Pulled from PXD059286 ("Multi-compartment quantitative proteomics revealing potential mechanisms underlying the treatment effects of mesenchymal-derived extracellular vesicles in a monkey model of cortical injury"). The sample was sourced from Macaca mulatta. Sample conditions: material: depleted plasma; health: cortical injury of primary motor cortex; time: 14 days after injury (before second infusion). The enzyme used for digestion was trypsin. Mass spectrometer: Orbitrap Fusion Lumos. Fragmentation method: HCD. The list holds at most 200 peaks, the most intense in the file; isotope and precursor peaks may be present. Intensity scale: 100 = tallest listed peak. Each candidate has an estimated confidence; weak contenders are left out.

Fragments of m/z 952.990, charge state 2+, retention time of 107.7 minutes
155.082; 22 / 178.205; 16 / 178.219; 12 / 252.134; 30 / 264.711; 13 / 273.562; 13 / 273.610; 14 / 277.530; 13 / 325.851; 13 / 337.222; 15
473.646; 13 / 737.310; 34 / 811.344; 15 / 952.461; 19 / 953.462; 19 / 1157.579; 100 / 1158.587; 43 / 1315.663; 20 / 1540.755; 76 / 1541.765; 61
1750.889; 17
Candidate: GPPLPQGTPPLLPMSC[+57.0215]SR
Confidence: 0.90
Also possible: none
Modified residues: carbamidomethylation on C16
Calculated mass: 1903.9648 Da
Explained intensity: 70%
Bond coverage: 6 of 17
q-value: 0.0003
Cleavage: one end was not made by the enzyme
Stretches of unproven order: G1-P2, P5-Q6, G7-T8, P9-L12, P13-R18
What each peak is:
- b2, 155.082
- b3, 252.134
- y6, 737.310
- y10, 1157.579
- y10 isotope, 1158.587
- y12, 1315.663
- y14, 1540.755
- y14 isotope, 1541.765
- y16, 1750.889